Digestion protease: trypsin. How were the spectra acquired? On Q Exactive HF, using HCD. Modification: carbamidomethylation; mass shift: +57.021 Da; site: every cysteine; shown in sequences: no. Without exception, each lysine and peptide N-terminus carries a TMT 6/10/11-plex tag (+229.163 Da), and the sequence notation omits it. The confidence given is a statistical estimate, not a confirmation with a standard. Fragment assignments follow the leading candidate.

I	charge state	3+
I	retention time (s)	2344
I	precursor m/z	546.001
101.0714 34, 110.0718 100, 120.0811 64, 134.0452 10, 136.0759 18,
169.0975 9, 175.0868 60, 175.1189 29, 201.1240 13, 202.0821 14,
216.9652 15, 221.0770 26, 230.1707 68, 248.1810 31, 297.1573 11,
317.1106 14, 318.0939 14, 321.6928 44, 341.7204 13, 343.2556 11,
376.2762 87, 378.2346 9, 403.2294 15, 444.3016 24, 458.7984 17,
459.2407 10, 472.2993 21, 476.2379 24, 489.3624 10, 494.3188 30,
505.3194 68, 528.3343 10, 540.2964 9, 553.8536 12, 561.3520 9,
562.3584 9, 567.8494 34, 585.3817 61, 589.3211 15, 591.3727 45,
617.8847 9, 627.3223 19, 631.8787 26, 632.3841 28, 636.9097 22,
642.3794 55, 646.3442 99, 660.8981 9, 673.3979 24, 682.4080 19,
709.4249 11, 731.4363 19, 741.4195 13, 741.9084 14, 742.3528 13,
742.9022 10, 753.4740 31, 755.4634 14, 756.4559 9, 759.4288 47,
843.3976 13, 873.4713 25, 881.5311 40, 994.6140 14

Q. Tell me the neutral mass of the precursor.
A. Evaluating 3 × (m/z − 1.00728) gives 1634.981 Da.

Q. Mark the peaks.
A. 376.2762 (y1) | 505.3194 (y2) | 642.3794 (y3) | 321.6928 (y3²⁺) | 755.4634 (y4) | 378.2346 (y4²⁺) | 343.2556 (b1) | 472.2993 (b2) | 585.3817 (b3) | 753.4740 (b5) | 881.5311 (b6) | 994.6140 (b7) | 444.3016 (a2) | 297.1573 (internal-PAQ) | 101.0714 (immonium Q) | 110.0718 (immonium H) | 230.1707 (intact tag)

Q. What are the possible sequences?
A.
* IELPAQLHEK | 99%

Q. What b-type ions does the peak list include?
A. b1, b2, b3, b5, b6 and b7.

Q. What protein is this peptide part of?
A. Dedicator of cytokinesis 9 (Dock9, F1LSM8), residues 713 to 722.

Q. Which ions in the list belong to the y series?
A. y1, y2, y3 and y4.